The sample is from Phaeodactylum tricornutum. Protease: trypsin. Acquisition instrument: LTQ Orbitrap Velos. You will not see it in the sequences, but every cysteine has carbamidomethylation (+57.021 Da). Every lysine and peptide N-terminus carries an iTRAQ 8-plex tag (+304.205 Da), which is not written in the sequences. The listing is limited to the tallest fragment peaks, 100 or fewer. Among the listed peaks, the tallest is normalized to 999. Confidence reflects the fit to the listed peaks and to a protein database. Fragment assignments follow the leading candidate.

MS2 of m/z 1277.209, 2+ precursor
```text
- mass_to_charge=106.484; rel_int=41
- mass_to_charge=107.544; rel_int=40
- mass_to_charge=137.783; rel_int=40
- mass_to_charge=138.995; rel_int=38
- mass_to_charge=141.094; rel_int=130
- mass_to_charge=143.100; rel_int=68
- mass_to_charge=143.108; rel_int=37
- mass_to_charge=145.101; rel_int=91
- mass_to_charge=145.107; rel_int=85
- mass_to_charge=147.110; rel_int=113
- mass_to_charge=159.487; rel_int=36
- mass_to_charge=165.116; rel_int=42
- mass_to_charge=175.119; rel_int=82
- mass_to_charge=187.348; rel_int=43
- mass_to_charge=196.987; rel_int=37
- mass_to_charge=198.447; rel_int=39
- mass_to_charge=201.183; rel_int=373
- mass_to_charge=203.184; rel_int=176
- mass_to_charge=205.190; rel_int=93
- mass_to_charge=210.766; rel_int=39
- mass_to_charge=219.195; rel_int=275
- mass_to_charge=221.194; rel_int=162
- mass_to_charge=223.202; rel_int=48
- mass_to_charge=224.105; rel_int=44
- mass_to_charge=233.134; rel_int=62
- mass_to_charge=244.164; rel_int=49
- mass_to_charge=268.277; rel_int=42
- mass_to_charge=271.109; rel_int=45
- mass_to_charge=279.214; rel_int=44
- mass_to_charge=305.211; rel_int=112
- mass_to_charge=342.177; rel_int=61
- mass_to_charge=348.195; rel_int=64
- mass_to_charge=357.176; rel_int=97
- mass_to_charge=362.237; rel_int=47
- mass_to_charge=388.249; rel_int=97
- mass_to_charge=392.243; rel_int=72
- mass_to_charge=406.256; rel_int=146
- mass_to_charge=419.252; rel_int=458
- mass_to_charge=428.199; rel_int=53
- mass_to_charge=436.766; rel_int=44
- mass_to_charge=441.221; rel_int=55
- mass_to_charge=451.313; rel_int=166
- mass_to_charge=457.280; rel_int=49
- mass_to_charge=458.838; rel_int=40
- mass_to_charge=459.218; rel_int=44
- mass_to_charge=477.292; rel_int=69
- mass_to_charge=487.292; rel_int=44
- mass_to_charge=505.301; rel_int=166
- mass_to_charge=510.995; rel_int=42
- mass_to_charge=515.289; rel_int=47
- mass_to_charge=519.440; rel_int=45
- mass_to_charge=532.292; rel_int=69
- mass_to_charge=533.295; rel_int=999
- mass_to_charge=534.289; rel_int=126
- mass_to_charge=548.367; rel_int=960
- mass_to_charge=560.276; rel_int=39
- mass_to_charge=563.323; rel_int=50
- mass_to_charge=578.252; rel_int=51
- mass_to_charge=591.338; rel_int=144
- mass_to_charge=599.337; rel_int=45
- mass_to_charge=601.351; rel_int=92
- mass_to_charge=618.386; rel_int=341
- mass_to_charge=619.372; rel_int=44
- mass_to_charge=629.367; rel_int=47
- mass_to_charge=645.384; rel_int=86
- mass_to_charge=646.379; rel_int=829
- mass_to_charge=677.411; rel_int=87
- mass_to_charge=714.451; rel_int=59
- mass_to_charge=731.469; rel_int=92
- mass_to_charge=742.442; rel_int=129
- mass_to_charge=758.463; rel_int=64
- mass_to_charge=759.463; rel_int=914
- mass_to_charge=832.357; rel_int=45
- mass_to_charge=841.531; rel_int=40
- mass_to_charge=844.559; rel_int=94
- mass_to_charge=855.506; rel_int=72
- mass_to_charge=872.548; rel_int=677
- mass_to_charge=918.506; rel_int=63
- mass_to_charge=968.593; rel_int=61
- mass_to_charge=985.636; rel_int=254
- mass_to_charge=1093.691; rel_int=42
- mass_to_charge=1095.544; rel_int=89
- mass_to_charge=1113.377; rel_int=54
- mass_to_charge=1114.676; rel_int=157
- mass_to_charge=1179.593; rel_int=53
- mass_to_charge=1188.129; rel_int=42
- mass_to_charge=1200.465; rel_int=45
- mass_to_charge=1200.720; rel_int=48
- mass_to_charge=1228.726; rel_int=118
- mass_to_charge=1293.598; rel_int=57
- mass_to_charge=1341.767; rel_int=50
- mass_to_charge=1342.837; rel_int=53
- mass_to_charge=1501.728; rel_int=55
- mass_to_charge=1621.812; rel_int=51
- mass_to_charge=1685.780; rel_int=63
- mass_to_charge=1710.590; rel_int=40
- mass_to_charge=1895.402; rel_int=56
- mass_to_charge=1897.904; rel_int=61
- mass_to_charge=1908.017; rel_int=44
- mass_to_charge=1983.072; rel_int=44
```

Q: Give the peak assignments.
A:
451.313 y1 +K
548.367 y2 +P
677.411 y3 +E
1908.017 y14
419.252 b1 +N
533.295 b2 +N
646.379 b3 +I
759.463 b4 +L
872.548 b5 +I
985.636 b6 +I
1114.676 b7 +E
1228.726 b8 +N
515.289 b2-18
742.442 b4-17
968.593 b6-17
505.301 a2
618.386 a3
731.469 a4
1200.720 a8
357.176 IEN internal
305.211 whole tag

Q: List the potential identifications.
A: NNILIIENLETGM(ox)TEPK
Estimated confidence: 0.99